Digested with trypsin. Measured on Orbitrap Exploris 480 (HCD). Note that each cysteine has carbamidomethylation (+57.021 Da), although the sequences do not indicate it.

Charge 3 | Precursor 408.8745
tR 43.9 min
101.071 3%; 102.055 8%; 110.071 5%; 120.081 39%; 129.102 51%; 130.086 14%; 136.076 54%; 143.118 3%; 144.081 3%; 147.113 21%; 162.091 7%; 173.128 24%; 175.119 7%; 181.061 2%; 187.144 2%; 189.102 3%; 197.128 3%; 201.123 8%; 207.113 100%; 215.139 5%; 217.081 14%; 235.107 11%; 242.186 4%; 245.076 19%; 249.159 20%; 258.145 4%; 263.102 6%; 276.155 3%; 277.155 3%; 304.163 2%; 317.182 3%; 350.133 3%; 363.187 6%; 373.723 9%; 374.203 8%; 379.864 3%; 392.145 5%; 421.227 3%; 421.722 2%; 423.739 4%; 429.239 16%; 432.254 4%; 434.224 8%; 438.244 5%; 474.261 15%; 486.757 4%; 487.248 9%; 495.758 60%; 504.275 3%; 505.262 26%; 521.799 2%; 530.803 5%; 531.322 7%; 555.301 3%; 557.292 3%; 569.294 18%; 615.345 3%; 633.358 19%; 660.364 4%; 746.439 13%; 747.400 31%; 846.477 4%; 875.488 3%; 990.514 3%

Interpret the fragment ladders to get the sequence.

Neutral mass 1223.602 Da (precursor m/z 408.8745, 3+).

y-ion series, C-terminus onward, starting at 19.018 (water plus a proton):
y1 147.113: +128.095 = K
y2 276.155: +129.042 = E
y3 363.187: +87.032 = S
y4 434.224: +71.037 = A
y5 505.262: +71.038 = A
y6 633.358: +128.096 = K
y7 746.439: +113.081 = L/I
y8 875.488: +129.049 = E
y9 990.514: +115.026 = D
Subtracting the last y ion from MH+: 234.09 = a gap (could be A + Y, or F + S, or H + P, in either order)

b ions: N-terminus first, starting mass one proton (1.007):
b2 235.107: +234.100 = a gap (could be A + Y, or F + S, or H + P, in either order)
b3 350.133: +115.026 = D

These singly charged ions give only part of the sequence: [gap 234.100]DELKAASEK. Read L as L or I.

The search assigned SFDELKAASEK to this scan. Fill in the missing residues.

SF weighs 234.100, for the gap of 234.100.
Total: 1223.603 Da calculated, 1223.602 Da from the precursor.

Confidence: almost certain, 99%
Fragment matches: 102.055: Imm-E, 120.081: Imm-F, 129.102: y(1)-H2O, 130.086: y(1)-NH3, 147.113: y(1), 207.113: a(2), 217.081: internal-SE, 235.107: b(2), 242.186: internal-LK, 245.076: internal-DE, 258.145: y(2)-H2O, 263.102: internal-FD, 276.155: y(2), 317.182: y(6)²⁺, 350.133: b(3), 363.187: y(3), 373.723: y(7)²⁺, 379.864: y(10)³⁺, 392.145: internal-FDE, 429.239: y(8)-H2O²⁺, 434.224: y(4), 438.244: y(8)²⁺, 486.757: y(9)-H2O²⁺, 487.248: y(5)-H2O, 495.758: y(9)²⁺, 505.262: y(5), 569.294: y(10)²⁺, 615.345: y(6)-H2O, 633.358: y(6), 746.439: y(7), 875.488: y(8), 990.514: y(9)
Likely co-fragmented peptide: YLTVSEVKER/3 at m/z 408.56, with 175.119: y(1), 277.155: b(2), 304.163: y(2), 432.254: y(3), 531.322: y(4), 660.364: y(5), 747.400: y(6)